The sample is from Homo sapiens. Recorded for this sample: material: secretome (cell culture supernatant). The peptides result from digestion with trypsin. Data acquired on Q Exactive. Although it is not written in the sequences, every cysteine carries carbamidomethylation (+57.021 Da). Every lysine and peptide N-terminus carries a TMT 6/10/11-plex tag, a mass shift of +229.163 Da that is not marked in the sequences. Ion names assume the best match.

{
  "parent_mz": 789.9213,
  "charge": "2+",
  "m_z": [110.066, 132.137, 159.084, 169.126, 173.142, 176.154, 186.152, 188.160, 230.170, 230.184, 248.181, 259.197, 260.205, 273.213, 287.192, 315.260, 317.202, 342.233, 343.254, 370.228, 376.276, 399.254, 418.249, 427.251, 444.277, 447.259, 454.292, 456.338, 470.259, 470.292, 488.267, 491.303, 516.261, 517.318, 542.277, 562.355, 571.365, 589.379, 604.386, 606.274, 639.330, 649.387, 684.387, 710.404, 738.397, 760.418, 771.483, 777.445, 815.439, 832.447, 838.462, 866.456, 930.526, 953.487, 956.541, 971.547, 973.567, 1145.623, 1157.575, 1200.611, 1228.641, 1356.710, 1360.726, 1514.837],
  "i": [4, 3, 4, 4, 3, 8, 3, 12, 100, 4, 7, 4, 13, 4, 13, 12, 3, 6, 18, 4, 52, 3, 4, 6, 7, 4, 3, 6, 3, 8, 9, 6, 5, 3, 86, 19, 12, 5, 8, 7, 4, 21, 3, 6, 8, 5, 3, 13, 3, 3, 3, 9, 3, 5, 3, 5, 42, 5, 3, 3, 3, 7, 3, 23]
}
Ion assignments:
ion	m/z
y1	376.276
y2	562.355
y3	649.387
y4	777.445
y6	973.567
y8	1145.623
b1	287.192
b4	606.274
y4-17	760.418
y6-17	956.541
b2-64	370.228
b3-64	427.251
b4-64	542.277
b5-64	639.330
b6-64	738.397
b7-64	866.456
b8-64	953.487
a1	259.197
tag ion	230.170
Sequence: GM(ox)GDPVQSWK [99%]
Molecular formula: C64[13C]8H113N15[15N]2O20S | Monoisotopic mass: 1577.8278 Da | Mass error: +0.2 ppm | Bonds covered: 7 of 9 | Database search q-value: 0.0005 | From protein: 2'-5'-oligoadenylate synthase 3 (OAS3, Q9Y6K5) | Taxon: Homo sapiens | Neutral mass: 1577.828 Da